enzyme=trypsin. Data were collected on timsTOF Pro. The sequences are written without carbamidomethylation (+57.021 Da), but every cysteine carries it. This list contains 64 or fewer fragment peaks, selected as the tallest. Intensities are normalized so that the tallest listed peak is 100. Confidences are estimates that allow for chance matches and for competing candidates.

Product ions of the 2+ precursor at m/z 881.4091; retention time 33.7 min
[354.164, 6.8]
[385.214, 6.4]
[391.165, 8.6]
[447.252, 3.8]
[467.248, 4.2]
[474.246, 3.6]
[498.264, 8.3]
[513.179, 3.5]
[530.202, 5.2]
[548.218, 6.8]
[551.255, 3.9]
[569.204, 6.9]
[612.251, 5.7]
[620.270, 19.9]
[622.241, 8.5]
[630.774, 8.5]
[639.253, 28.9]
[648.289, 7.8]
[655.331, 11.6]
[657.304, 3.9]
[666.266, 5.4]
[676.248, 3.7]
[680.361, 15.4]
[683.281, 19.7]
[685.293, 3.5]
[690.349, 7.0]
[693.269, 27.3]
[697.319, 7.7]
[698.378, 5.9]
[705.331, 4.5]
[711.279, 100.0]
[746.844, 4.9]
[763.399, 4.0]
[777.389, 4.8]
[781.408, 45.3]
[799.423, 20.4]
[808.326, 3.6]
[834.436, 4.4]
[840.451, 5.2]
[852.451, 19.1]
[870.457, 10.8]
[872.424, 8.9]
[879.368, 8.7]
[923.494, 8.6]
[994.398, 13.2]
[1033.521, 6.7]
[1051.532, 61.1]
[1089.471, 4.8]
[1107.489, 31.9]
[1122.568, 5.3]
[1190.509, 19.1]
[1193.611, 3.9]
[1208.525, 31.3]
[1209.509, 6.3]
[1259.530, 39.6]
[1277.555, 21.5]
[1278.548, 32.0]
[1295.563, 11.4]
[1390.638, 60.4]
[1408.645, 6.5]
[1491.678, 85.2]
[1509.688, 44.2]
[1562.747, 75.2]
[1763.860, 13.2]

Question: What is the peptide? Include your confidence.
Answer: YSSACAAPADITSITAY
Est. probability: 99%

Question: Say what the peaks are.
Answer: 711.279 is b7; 1491.678 is b15-H2O; 1051.532 is y10; 1390.638 is b14-H2O; 1509.688 is b15; 1278.548 is b13-H2O 13C; 1107.489 is b11; 1208.525 is b12; 693.269 is b7-H2O; 1277.555 is b13-H2O; 683.281 is a7; 1190.509 is b12-H2O; 994.398 is b10; 655.331 is y6; 1295.563 is b13; 879.368 is b9; 391.165 is b4-H2O; 569.204 is b5; 354.164 is y3; 1033.521 is y10-H2O; 1408.645 is b14; 1122.568 is y11; 1089.471 is b11-H2O; 467.248 is y4; 1193.611 is y12; 808.326 is b8

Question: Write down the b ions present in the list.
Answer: b5, b7, b8, b9, b10, b11, b12, b13, b14 and b15.

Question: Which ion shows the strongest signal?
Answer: m/z: 711.279 | Ion: b7 | Description: the first 7 residues (YSSACAA), charge 1+

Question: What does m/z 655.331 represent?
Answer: At m/z 655.331 the ion is y6, which denotes the last 6 residues (TSITAY), charge 1+.

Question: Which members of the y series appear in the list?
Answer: y3, y4, y6, y10, y11 and y12.